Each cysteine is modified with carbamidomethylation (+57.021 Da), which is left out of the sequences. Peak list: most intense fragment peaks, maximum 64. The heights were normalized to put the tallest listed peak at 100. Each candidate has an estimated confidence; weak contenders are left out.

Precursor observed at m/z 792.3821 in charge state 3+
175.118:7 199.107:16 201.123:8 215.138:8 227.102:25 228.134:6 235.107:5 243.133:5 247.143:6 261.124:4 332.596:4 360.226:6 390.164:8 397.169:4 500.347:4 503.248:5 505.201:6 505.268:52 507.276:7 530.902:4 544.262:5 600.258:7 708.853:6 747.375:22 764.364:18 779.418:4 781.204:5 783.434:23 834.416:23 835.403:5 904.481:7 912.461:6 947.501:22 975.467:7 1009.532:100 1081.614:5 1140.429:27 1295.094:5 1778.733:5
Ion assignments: 199.107 -> internal PE-CO, 227.102 -> internal PE, 228.134 -> internal LN, 247.143 -> b2, 261.124 -> internal IM(ox), 360.226 -> b3, 390.164 -> internal PEY, 503.248 -> internal IPEY, 505.268 -> y8++, 783.434 -> y6, 1009.532 -> y8, 1140.429 -> b9
Sequence: VFIM(ox)DNCEDLIPEYLNFVK (90%)
Chemical formula: C108H163N23O33S2 | Intensity explained: 57% | Bonds covered: 5 of 18 | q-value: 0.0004 | Protein: Hsp90 (TRIADDRAFT_57068, B3S0J1)

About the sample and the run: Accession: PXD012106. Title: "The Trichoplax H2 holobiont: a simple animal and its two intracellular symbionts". The biological source of the sample is Trichoplax sp. H2. Sample details: material: whole animals. Protease: trypsin. Acquisition details: instrument Q Exactive, fragmentation HCD.